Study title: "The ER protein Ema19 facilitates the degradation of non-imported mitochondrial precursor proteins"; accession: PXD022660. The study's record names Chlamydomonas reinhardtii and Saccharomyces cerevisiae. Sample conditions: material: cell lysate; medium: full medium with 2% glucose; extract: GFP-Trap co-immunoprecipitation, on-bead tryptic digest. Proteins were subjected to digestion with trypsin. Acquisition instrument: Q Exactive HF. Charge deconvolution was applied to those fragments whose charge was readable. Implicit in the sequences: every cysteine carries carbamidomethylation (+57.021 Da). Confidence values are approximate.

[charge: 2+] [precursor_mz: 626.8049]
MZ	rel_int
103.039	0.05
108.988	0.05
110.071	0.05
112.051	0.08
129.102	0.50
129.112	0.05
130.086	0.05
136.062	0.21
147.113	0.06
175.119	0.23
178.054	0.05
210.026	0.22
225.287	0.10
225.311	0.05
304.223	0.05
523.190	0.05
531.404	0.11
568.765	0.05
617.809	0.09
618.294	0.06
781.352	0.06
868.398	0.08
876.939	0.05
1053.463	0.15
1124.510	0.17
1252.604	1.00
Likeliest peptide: KAGGASAGGW[+3.9949]GSSR
Match probability: 35%
Observed mass: 1251.595 Da
Assigned peaks: 175.119: y1, 781.352: y8, 868.398: y9, 1053.463: y12, 1124.510: y13, 617.809: prec-H2O^2+, 618.294: prec-NH3^2+, 1252.604: prec